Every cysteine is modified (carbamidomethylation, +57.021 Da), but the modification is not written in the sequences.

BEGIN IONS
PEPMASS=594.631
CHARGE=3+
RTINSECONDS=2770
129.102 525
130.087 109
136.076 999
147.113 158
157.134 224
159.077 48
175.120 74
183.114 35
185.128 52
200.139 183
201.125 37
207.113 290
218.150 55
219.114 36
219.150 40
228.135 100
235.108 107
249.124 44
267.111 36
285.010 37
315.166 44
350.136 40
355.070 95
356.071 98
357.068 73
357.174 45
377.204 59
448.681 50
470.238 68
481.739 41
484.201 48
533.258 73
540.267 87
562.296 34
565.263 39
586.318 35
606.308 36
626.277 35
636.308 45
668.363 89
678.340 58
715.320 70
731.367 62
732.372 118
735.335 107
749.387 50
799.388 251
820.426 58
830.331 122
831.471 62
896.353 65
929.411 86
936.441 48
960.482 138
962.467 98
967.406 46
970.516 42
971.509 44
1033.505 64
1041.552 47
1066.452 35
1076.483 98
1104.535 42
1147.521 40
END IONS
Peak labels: 147.113 (y1 +K), 377.204 (y3 +TE), 540.267 (y4 +Y), 668.363 (y5 +K), 962.467 (y7 +YM), 481.739 (y7++), 1033.505 (y8 +A), 1104.535 (y9 +A), 735.335 (y12++ +DSY), 533.258 (y13+++ +K), 185.128 (b2 +AL), 678.340 (b6), 749.387 (b7 +A), 820.426 (b8 +A), 129.102 (y1-H2O), 130.087 (y1-NH3), 731.367 (b7-H2O), 157.134 (a2), 207.113 (internal YA-CO), 235.108 (internal YA), 136.076 (immonium Y)
Best match: ALKDSYAAYMKYTEK
P(correct): 99%
Close rivals: none in contention
Mods: none | Intensity explained: 54% | Bond coverage: 9 of 14 | Measured neutral mass: 1780.871 Da

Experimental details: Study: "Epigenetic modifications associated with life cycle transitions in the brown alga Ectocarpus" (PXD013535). The sample analysed here came from Ectocarpus siliculosus. Conditions of this sample: strain: Ec32; material: histones from isolated nuclei; extract: acid-extracted histones, SDS-PAGE gel band, protease digest. The proteins had been digested by trypsin. The mass spectrometer used was Q Exactive HF-X, with HCD as the fragmentation method.